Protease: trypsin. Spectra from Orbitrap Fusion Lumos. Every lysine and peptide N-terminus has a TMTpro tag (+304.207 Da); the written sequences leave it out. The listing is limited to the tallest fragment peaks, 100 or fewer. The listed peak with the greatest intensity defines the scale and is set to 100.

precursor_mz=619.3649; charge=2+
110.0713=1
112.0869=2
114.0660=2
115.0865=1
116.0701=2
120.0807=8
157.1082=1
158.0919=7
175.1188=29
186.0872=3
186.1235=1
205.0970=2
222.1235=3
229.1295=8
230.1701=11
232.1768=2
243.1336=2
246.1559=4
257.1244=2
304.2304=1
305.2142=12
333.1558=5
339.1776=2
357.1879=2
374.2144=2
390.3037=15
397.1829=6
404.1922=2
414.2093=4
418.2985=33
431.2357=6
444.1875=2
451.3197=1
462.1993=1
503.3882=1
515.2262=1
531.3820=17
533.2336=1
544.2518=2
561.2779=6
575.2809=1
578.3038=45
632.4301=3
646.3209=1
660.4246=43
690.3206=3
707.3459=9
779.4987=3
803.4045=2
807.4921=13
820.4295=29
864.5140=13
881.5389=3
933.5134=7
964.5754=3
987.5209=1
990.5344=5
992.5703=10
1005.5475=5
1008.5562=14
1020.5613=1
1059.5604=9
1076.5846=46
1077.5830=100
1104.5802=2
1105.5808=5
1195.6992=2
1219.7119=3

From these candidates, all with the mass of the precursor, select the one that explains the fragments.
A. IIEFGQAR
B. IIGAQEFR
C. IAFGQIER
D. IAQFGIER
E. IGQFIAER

Selected: A, IIEFGQAR. How many b and y ions match? 13 for A, 5 for B, 3 for C, 3 for D and 3 for E.

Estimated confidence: confident
Annotated peaks: y1 at 175.1188, y2 at 246.1559, y3 at 374.2144, y4 at 431.2357, y5 at 578.3038, y6 at 707.3459, y7 at 820.4295, b1 at 418.2985, b2 at 531.3820, b3 at 660.4246, b4 at 807.4921, b5 at 864.5140, b6 at 992.5703, y1-H2O at 157.1082, y1-NH3 at 158.0919, y2-NH3 at 229.1295, y3-NH3 at 357.1879, y4-NH3 at 414.2093, y5-NH3 at 561.2779, y6-NH3 at 690.3206, y7-NH3 at 803.4045, a1 at 390.3037, a2 at 503.3882, a3 at 632.4301, a4 at 779.4987, a6 at 964.5754, int(GQ) at 186.0872, int(FG) at 205.0970, int(IE) at 243.1336, int(GQA) at 257.1244, int(FGQ) at 333.1558, int(FGQA) at 404.1922, int(EFGQ) at 462.1993, immonium R-NH3 at 112.0869, immonium F at 120.0807, intact tag at 305.2142